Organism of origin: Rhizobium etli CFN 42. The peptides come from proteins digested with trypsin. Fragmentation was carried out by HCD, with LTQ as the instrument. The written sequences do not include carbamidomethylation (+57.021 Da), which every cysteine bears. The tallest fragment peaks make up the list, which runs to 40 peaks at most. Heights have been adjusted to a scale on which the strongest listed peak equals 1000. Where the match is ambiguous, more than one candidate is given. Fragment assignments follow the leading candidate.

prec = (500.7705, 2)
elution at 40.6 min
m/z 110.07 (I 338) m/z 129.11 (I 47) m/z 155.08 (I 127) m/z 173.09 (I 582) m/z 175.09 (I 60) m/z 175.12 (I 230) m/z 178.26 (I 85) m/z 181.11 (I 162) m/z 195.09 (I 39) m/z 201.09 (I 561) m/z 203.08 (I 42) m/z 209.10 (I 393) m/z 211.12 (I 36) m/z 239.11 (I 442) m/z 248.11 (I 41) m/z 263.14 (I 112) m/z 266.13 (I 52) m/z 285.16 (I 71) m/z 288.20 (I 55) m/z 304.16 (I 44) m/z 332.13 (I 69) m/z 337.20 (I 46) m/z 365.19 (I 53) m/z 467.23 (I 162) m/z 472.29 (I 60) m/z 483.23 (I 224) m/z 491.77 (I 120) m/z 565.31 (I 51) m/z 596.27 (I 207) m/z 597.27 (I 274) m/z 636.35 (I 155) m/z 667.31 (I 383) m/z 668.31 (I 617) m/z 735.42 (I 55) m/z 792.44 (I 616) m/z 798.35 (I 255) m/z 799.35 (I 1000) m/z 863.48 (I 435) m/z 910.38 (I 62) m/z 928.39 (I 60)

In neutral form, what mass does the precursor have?
Computed: 999.526 Da. Method: (m/z − 1.00728) × 2.

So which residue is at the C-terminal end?
That is arginine (R).

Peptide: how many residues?
It contains 10 residues.

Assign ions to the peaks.
y1 +R	175.12
y5	565.31
y6 +A	636.35
y7 +V	735.42
y8 +G	792.44
y9 +A	863.48
b2 +HA	209.10
b3 +G	266.13
b4 +V	365.19
b3-H2O	248.11
a2	181.11
a4	337.20
parent-H2O^2+	491.77
imm. H	110.07

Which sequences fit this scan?
HAGVAATAFR, 0.99

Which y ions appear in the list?
y1, y5, y6, y7, y8 and y9.